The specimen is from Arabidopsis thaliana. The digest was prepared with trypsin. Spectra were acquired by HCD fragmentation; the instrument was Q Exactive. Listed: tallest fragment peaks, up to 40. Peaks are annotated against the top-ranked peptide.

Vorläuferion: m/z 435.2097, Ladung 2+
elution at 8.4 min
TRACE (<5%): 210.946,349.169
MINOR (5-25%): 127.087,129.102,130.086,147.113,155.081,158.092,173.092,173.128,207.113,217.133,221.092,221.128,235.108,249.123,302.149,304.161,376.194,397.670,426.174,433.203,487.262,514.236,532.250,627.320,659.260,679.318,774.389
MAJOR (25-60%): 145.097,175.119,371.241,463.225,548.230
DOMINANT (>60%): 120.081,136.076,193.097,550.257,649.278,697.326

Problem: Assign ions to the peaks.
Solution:
175.12 → y1 +R
376.19 → y4 +GSG
463.23 → y5 +S
550.26 → y6 +S
697.33 → y7 +F
349.17 → y7²⁺
173.09 → b2 +AT
158.09 → y1-NH3
532.25 → y6-H2O
679.32 → y7-H2O
155.08 → b2-H2O
302.15 → b3-H2O
145.10 → a2
207.11 → FS-CO internal
221.13 → TF-CO internal
235.11 → FS internal
249.12 → TF internal
120.08 → imm(F)

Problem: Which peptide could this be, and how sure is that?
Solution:
- ATFSSGSGR	confident

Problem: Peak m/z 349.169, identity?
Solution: The identity of the m/z 349.169 peak is y7²⁺: the last 7 residues (FSSGSGR), charge 2+.

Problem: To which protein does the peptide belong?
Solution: Translation initiation factor IF-2, chloroplastic (At1g17220, Q9SHI1), residues 924 to 932; number of other genes with the same peptide: 1.